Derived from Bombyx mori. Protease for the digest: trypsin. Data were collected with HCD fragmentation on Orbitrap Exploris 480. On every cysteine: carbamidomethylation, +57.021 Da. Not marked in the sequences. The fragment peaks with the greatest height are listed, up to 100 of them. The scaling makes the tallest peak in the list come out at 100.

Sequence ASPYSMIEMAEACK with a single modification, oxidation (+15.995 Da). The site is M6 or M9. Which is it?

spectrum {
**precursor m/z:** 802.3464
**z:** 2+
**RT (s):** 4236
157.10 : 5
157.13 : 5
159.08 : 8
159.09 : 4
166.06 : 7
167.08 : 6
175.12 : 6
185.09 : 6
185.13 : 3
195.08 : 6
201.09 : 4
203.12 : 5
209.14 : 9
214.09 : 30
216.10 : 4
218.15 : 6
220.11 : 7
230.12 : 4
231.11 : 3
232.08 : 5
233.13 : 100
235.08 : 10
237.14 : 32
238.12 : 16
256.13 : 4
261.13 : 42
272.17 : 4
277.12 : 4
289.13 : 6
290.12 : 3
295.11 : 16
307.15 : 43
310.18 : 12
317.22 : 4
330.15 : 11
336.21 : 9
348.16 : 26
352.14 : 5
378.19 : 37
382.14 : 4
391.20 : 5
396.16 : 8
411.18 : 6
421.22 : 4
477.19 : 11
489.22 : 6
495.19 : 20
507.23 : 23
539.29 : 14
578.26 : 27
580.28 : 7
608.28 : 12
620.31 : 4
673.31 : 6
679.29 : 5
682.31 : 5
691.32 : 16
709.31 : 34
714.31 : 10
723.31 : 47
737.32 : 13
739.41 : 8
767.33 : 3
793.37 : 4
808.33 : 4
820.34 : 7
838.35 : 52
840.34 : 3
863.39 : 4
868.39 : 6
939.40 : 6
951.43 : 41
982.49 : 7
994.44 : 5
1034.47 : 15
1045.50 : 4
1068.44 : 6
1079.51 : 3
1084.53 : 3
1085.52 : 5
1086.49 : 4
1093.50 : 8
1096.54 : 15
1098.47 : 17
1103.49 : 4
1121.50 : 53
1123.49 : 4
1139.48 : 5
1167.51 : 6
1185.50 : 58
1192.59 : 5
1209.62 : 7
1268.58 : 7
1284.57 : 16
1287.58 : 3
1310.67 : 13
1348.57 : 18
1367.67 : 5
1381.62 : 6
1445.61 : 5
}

M6, not M9, is consistent with y6 at 709.31, y7 at 838.35 and y8 at 951.43. It sits on M6: ASPYSM(ox)IEMAEACK.

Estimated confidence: 99%
Peaks accounted for:
| m/z | ion |
|---|---|
| 159.08 | b2 |
| 238.12 | b3-H2O |
| 256.13 | b3 |
| 289.13 | y2-H2O |
| 290.12 | y2-NH3 |
| 307.15 | y2 |
| 330.15 | internal SPY-H2O |
| 348.16 | internal SPY |
| 378.19 | y3 |
| 489.22 | y4-H2O |
| 495.19 | internal PYSM(ox) |
| 507.23 | y4 |
| 578.26 | y5 |
| 608.28 | internal PYSM(ox)I |
| 691.32 | y12-CH4SO 2+ |
| 709.31 | y6 |
| 714.31 | y12-H2O 2+ |
| 723.31 | y12 2+ |
| 737.32 | internal PYSM(ox)IE |
| 820.34 | y7-H2O |
| 838.35 | y7 |
| 951.43 | y8 |
| 1034.47 | y9-CH4SO |
| 1098.47 | y9 |
| 1121.50 | y10-CH4SO |
| 1185.50 | y10 |
| 1284.57 | y11-CH4SO |
| 1348.57 | y11 |
| 1381.62 | y12-CH4SO |
| 1445.61 | y12 |
Probable second peptide in the scan: FM(ox)TLNNESITQYK [z=2] - b2 295.11, y2 310.18, b3 396.16, y4 539.29, y6 739.41, y8 982.49, y9 1096.54, y10 1209.62, y11 1310.67